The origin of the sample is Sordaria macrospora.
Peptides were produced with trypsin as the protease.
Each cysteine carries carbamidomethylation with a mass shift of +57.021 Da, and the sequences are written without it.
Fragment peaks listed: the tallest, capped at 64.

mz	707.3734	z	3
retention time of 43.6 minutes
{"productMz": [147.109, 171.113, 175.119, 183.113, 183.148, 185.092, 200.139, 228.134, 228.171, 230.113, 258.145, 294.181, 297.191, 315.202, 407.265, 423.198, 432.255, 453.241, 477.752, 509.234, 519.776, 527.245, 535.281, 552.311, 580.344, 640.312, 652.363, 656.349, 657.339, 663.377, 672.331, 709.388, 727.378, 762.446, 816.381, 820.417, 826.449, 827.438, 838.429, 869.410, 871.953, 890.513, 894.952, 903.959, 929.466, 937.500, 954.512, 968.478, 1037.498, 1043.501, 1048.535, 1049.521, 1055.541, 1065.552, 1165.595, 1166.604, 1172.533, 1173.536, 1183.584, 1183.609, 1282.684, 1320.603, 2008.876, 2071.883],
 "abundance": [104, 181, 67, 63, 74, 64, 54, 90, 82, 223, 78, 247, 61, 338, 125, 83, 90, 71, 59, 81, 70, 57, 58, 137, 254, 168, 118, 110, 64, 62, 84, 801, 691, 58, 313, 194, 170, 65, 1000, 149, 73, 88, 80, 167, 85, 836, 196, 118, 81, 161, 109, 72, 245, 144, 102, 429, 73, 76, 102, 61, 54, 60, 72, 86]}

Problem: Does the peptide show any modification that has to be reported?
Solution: Yes, specifically oxidation on M7.

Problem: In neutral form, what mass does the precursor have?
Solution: Computed: 2119.098 Da. Method: (m/z − 1.00728) × 3.

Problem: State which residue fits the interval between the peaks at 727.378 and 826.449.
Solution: Difference 99.071, in line with valine (V) (residue mass 99.068).

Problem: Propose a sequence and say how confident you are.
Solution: KVSPPAM(+15.99)VQTQVEGGSTLFK, 99%

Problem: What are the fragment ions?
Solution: 185.09 = internal SP | 200.14 = internal VQ-CO | 228.13 = internal VQ | 228.17 = b2 | 230.11 = internal QT | 294.18 = y2 | 297.19 = b3-H2O | 315.20 = b3 | 407.27 = y3 | 477.75 = b9²⁺ | 519.78 = b10-NH3²⁺ | 580.34 = b6 | 640.31 = internal PPAM(+15.99)VQ | 652.36 = y6 | 663.38 = b7-CH4SO | 709.39 = y7 | 727.38 = b7 | 762.45 = b8-CH4SO | 820.42 = y8-H2O | 826.45 = b8 | 838.43 = y8 | 890.51 = b9-CH4SO | 894.95 = y17-NH3²⁺ | 937.50 = y9 | 954.51 = b9 | 1048.54 = y10-NH3 | 1055.54 = b10 | 1065.55 = y10 | 1165.60 = b11-H2O | 1166.60 = y11 | 1183.61 = b11 | 1282.68 = b12

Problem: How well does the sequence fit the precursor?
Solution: m/z (calc) = 707.3734; error = 0.0 ppm.

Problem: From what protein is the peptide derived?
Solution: asparagine--tRNA ligase (SMACR_02218, A0A8S8ZUV0), residues 297 to 316.

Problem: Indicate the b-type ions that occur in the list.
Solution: b2, b3, b6, b7, b8, b9, b10, b11 and b12.

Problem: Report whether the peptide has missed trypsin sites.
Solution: Missed after K1; count 1.